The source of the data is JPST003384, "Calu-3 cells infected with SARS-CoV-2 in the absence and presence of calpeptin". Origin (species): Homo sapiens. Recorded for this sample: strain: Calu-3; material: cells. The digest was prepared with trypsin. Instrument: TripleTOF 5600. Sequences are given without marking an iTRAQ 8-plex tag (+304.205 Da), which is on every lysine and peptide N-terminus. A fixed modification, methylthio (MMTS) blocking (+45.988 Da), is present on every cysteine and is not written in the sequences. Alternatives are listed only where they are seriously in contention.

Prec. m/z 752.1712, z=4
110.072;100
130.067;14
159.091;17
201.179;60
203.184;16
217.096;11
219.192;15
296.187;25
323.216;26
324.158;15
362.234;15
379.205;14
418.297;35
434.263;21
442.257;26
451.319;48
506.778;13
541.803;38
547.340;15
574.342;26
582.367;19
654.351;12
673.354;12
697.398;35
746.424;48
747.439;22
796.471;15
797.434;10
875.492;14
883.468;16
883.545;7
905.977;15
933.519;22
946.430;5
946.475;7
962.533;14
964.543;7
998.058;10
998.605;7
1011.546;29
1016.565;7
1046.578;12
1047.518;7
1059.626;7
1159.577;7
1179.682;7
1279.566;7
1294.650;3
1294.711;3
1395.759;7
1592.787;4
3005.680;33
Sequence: LEAQHQALVTLWHQLHVDMK
Assignment confidence: high, 99%
Could also be: nothing close
Formula: C122[13C]14H217N37[15N]2O35S
Precursor mass error: +0.9 ppm
Share of listed intensity explained: 53%
Backbone bonds with an ion: 11 of 19
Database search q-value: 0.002
Protein: Plectin (PLEC, Q15149)
Location: 1009-1028
Taxon: Homo sapiens
Fragment ions: 110.072 (imm(H)), 159.091 (imm(W)), 418.297 (b1), 442.257 (b5^2), 451.319 (y1), 541.803 (b7^2), 547.340 (b2), 582.367 (y2), 697.398 (y3), 746.424 (b4), 797.434 (y10-NH3^2), 933.519 (y5), 962.533 (y13^2), 998.058 (y14^2), 1011.546 (b6), 1046.578 (y6), 1294.711 (y19^2), 3005.680 (prec)